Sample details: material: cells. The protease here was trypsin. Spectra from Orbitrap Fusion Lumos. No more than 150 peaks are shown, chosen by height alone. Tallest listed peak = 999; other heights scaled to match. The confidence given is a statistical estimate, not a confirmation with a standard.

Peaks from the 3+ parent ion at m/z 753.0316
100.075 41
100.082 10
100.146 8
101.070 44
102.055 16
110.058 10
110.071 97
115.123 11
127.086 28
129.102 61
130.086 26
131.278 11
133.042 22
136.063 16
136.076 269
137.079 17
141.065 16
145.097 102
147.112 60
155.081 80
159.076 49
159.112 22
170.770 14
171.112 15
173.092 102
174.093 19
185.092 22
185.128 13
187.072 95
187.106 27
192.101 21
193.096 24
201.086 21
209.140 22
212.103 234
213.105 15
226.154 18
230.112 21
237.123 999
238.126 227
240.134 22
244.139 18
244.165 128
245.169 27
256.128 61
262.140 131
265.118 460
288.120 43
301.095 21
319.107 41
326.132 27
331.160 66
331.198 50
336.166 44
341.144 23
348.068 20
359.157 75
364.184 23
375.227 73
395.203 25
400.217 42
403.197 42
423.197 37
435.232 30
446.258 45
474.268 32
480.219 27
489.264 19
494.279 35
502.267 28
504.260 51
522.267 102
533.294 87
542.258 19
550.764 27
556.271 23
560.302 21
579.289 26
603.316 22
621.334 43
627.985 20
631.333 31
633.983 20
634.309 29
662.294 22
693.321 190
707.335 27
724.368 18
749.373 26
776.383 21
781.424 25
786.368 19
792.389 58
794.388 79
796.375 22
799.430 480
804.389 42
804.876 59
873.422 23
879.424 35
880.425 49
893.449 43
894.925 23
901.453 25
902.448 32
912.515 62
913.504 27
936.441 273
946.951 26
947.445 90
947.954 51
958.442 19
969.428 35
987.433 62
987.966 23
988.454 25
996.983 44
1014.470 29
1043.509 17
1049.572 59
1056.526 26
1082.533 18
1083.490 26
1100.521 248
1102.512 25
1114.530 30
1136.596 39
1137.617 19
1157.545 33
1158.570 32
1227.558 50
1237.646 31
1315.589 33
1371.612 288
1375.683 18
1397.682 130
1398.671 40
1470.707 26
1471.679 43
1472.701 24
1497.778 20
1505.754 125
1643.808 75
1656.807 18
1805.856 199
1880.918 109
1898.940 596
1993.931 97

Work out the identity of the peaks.
147.112 is y1 +K; 244.165 is y2 +P; 331.198 is y3 +S; 489.264 is y5 +SA; 560.302 is y6 +A; 631.333 is y7 +A; 799.430 is y9 +PA; 400.217 is y9(2+); 912.515 is y10 +L; 1049.572 is y11 +H; 1136.596 is y12 +S; 1237.646 is y13 +T; 1397.682 is y14 +C[Carbamidomethyl]; 1643.808 is y16 +FV; 901.453 is y18(2+) +GT; 1898.940 is y19 +P; 173.092 is b2 +AT; 230.112 is b3 +G; 359.157 is b4 +E; 129.102 is y1-H2O; 130.086 is y1-NH3; 226.154 is y2-H2O; 781.424 is y9-H2O; 1880.918 is y19-H2O; 155.081 is b2-H2O; 212.103 is b3-H2O; 341.144 is b4-H2O; 804.876 is b16-H2O(2+); 145.097 is a2; 331.160 is a4; 240.134 is internal PAA; 256.128 is internal PGT; 288.120 is internal TGE; 403.197 is internal PGTF; 435.232 is internal SHLP; 502.267 is internal PGTFV; 662.294 is internal PGTFVC[Carbamidomethyl]; 102.055 is E immonium; 110.071 is H immonium; 133.042 is C(cam) immonium; 213.105 is b3-H2O isotope; 245.169 is y2 isotope

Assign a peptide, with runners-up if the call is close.
ATGEPGTFVC[Carbamidomethyl]TSHLPAAASASPK
Confidence: high, 90%

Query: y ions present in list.
y1, y2, y3, y5, y6, y7, y9, y10, y11, y12, y13, y14, y16, y18 and y19.